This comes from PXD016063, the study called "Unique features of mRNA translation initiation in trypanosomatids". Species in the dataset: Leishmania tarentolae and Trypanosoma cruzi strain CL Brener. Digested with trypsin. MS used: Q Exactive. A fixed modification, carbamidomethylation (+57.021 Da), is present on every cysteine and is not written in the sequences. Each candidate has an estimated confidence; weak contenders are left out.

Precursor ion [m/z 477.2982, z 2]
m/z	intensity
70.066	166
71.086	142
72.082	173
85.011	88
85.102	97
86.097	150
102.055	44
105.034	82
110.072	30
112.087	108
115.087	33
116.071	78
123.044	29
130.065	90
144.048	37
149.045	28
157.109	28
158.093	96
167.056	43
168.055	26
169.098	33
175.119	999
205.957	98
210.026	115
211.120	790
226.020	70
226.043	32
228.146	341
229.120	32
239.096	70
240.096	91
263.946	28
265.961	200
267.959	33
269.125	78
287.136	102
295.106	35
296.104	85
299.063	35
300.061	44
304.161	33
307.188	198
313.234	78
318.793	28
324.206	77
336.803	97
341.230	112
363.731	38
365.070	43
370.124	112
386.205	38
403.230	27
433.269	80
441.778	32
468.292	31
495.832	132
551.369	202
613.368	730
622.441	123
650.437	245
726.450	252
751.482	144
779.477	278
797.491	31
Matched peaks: 175.119: y1+ +R | 304.161: y2+ +E | 403.230: y3+ +V | 613.368: y5+ +PI | 307.188: y5++ | 726.450: y6+ +I | 363.731: y6++ | 441.778: y7++ +R | 228.146: b2+ +AR | 341.230: b3+ +I | 551.369: b5+ +PI | 650.437: b6+ +V | 779.477: b7+ +E | 157.109: y1-H2O+ | 158.093: y1-NH3+ | 287.136: y2-NH3+ | 386.205: y3-NH3+ | 433.269: y7-NH3++ | 211.120: b2-NH3+ | 324.206: b3-NH3+ | 313.234: a3+ | 622.441: a6+ | 751.482: a7+ | 468.292: p-H2O++ | 229.120: VE internal | 70.066: immonium P | 72.082: immonium V | 86.097: immonium L/I | 102.055: immonium E | 112.087: immonium R-NH3
Peptide call: ARIPIVER
ID confidence: 99%
Modifications: none; Elemental formula: C42H76N14O11; Error: +0.1 ppm; Explained intensity: 71%; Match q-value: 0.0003; Order taken from the database: P4-I5